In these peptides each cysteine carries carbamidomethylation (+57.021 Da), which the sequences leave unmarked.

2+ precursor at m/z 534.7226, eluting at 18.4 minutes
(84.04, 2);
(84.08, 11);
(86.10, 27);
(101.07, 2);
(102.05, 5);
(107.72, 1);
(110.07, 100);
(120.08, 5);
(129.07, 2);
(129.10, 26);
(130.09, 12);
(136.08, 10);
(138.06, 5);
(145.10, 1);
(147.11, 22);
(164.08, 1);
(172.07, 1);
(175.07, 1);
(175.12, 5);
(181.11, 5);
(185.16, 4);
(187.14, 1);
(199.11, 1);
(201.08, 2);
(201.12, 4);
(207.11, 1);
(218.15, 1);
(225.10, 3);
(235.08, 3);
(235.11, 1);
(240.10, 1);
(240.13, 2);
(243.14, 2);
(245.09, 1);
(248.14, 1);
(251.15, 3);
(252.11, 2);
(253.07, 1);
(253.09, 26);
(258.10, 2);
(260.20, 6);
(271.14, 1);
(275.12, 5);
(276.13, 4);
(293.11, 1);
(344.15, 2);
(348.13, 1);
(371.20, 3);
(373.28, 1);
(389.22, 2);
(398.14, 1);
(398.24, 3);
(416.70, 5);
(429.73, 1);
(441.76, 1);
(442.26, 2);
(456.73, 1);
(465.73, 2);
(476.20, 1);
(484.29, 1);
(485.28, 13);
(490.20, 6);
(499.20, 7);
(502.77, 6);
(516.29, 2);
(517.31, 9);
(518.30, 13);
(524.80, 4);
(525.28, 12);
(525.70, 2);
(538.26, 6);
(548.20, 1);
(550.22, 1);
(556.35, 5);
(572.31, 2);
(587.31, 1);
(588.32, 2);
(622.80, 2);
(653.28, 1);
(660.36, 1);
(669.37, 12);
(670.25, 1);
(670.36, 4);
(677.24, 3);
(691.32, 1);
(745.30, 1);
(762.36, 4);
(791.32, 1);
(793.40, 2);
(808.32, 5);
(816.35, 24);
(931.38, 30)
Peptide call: HDYDRYEA
Probability: 0.99
Monoisotopic mass: 1067.4308 Da
Mass error: -0.2 ppm
Bonds covered: 5 of 7
Neutral mass: 1067.431 Da
Order taken from the database: Y3-D4, Y6-E7
Labelled peaks: 84.04 -> E-H2O immonium, 102.05 -> E immonium, 110.07 -> H immonium, 136.08 -> Y immonium, 201.08 -> y2-H2O+, 225.10 -> a2+, 235.08 -> b2-H2O+, 253.09 -> b2+, 344.15 -> b5++, 398.14 -> b3-H2O+, 490.20 -> b7++, 538.26 -> y4+, 670.25 -> b5-NH3+, 816.35 -> y6+, 931.38 -> y7+

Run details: Species sampled: Nasonia vitripennis. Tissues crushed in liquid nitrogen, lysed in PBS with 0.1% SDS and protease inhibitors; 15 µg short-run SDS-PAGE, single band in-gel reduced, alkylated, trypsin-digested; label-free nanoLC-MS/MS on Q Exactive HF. Digest: trypsin. The instrument used was Q Exactive HF.